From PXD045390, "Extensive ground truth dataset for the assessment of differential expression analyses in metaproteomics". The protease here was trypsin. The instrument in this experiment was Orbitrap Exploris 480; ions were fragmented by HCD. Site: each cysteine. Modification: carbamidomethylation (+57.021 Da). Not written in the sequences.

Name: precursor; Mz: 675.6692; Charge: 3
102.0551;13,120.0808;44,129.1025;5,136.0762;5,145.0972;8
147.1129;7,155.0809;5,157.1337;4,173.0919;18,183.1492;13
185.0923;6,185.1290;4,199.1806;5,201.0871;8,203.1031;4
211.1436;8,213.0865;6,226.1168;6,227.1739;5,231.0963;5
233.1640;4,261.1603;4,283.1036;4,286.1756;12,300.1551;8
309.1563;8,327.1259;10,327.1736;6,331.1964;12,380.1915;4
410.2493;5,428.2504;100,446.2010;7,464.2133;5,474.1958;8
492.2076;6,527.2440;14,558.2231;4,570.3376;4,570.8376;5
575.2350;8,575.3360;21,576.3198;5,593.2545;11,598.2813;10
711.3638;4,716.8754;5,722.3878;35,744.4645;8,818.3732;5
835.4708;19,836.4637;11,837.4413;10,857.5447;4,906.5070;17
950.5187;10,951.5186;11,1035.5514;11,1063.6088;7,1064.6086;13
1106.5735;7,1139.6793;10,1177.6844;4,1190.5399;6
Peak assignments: 147.1129 -> y1 +K; 331.1964 -> y3 +PS; 428.2504 -> y4 +P; 722.3878 -> y6 +FF; 835.4708 -> y7 +L; 906.5070 -> y8 +A; 1035.5514 -> y9 +E; 1106.5735 -> y10 +A; 716.8754 -> y14++; 231.0963 -> b2 +ET; 492.2076 -> b4 +NF; 593.2545 -> b5 +T; 818.3732 -> b8 +PGA; 1190.5399 -> b12; 129.1025 -> y1-H2O; 213.0865 -> b2-H2O; 327.1259 -> b3-H2O; 474.1958 -> b4-H2O; 102.0551 -> a1; 203.1031 -> a2; 464.2133 -> a4; 145.0972 -> int(AT-CO); 155.0809 -> int(PG); 157.1337 -> int(AL-CO); 173.0919 -> int(AT); 185.0923 -> int(PS); 185.1290 -> int(AL); 201.0871 -> int(AE); 226.1168 -> int(PGA); 233.1640 -> int(LF-CO); 261.1603 -> int(LF); 527.2440 -> int(PGATAE); 120.0808 -> immonium F
Ranking:
1. ETNFTPGATAEALFFPPSK: near certain
Share of listed intensity explained: 64%; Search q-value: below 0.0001; Observed mass: 2023.986 Da